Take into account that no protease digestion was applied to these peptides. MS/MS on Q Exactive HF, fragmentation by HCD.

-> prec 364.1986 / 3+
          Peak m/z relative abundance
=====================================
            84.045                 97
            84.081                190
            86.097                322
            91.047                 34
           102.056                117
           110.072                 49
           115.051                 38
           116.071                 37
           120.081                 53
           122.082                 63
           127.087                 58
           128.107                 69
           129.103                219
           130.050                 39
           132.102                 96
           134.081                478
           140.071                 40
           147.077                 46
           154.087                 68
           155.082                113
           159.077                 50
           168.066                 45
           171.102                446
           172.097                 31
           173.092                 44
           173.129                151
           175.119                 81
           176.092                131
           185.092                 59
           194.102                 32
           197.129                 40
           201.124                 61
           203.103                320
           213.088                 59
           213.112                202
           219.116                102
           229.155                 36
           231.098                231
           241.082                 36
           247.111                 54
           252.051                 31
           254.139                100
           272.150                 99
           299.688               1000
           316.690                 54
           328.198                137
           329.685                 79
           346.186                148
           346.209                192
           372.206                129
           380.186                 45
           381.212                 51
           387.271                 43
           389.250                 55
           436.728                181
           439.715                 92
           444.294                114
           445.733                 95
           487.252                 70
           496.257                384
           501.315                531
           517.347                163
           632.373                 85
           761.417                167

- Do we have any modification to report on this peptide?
  Nope.

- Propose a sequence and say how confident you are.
  VTEEDKRTL (confident)

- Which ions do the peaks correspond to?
    84.045 immonium E-H2O
  84.081 immonium K-NH3
  86.097 immonium L/I
  102.056 immonium E
  132.102 y1
  173.129 a2
  201.124 b2
  316.690 y5(2+)
  372.206 y6-H2O(2+)
  381.212 y6(2+)
  389.250 y3
  436.728 y7-H2O(2+)
  445.733 y7(2+)
  487.252 y8-H2O(2+)
  496.257 y8(2+)
  517.347 y4
  632.373 y5
  761.417 y6

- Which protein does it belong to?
  Eukaryotic initiation factor 4A-I (EIF4A1, P60842), residues 376 to 384.